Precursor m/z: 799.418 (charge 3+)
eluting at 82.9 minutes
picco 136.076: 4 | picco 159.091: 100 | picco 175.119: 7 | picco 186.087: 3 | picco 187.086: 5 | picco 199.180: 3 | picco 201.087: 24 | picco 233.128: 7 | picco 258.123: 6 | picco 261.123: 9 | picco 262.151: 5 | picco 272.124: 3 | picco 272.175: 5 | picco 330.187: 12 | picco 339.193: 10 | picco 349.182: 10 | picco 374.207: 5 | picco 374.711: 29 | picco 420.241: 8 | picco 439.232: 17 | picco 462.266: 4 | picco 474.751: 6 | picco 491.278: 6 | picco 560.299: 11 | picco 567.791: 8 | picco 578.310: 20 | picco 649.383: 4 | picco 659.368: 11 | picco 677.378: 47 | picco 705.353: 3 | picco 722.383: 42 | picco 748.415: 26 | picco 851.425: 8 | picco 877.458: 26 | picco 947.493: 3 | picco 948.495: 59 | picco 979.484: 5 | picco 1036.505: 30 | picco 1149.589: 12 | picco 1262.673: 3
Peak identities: 175.12: y(1) +R; 262.15: y(2) +S; 349.18: y(3) +S; 462.27: y(4) +L; 722.38: y(6) +PY; 851.43: y(7) +E; 979.48: y(8) +Q; 1036.51: y(9) +G; 1149.59: y(10) +L; 1262.67: y(11) +L; 420.24: b(1) +(tmtpro)-D; 491.28: b(2) +A; 578.31: b(3) +S; 677.38: b(4) +V; 748.42: b(5) +A; 877.46: b(6) +E; 948.50: b(7) +A; 705.35: y(6)-NH3; 560.30: b(3)-H2O; 659.37: b(4)-H2O; 649.38: a(4); 186.09: internal-GQ; 201.09: internal-AE; 233.13: internal-PY-CO; 258.12: internal-AW; 261.12: internal-PY; 272.12: internal-AEA; 374.21: internal-PYL; 136.08: immonium Y; 159.09: immonium W
Best hit: (tmtpro)-DASVAEAWLLGQEPYLSSR (very high)
PTMs: a TMTpro tag on the N-terminus | Calculated mass: 2395.2344 Da | Backbone bonds with an ion: 17 of 18 | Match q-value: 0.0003 | Organism: Rattus norvegicus | Residues the ladder does not order: P14-Y15

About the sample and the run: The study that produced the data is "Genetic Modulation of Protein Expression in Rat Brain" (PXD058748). The biological material was derived from Rattus norvegicus. The sample: material: whole brain. The digesting enzyme was trypsin. Acquisition details: instrument Orbitrap Fusion, fragmentation HCD.